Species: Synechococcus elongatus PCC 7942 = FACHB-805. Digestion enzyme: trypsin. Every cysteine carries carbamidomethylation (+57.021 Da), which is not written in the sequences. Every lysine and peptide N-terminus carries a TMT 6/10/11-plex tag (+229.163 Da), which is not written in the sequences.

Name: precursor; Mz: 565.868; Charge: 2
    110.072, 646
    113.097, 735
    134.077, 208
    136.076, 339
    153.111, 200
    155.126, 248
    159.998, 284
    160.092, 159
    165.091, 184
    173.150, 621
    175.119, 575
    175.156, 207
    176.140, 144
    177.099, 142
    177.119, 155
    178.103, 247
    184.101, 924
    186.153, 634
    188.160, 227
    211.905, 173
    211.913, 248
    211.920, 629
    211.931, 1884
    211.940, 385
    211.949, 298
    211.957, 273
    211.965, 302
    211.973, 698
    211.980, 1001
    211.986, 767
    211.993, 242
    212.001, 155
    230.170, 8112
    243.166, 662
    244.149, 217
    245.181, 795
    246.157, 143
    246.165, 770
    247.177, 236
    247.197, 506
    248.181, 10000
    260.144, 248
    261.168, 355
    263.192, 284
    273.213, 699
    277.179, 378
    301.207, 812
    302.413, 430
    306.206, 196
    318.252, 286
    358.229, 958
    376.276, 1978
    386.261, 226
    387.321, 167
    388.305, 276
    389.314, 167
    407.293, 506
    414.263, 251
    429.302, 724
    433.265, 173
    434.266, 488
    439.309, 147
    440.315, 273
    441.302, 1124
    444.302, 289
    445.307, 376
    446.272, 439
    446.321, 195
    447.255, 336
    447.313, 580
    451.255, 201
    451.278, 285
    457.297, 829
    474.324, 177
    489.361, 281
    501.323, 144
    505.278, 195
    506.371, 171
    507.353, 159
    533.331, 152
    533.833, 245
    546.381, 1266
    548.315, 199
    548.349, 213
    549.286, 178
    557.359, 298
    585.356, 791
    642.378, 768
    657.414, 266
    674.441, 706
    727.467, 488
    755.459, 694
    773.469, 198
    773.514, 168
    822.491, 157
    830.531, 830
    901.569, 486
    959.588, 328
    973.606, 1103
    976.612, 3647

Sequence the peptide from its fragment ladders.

The precursor ion at m/z 565.868 carries charge 2+, so its neutral mass is 1129.721 Da.

y ions read from the C-terminal end; the starting point is water plus a proton (19.018):
y1 376.276: +357.258 = K(+229.16)
y2 489.361: +113.085 = L/I
y3 546.381: +57.020 = G
y4 674.441: +128.060 = Q
y5 773.514: +99.073 = V
y6 830.531: +57.017 = G
Last y ion to whole peptide (MH+): 300.20 = A with the terminal +229.16

b series, N-terminal residue first, counted from a proton (1.007):
b1 301.207: +300.200 = A with the terminal +229.16
b2 358.229: +57.022 = G
b3 457.297: +99.068 = V
b4 585.356: +128.059 = Q
b5 642.378: +57.022 = G
b6 755.459: +113.081 = L/I
From the final b ion to the full peptide (MH+, water subtracted): 357.26 = K(+229.16)

So the match is AGVQGIK, and its mass works out to 1129.722 Da. These steps cannot tell L from I.

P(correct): 0.99
Fragment assignments:
mz,ion
230.170,tag ion
376.276,y1
546.381,y3
358.229,b2
830.531,y6
457.297,b3
301.207,b1
585.356,b4
642.378,b5
429.302,a3
674.441,y4
273.213,a1
755.459,b6
727.467,a6
557.359,p-NH3^2
489.361,y2
657.414,y4-NH3
773.514,y5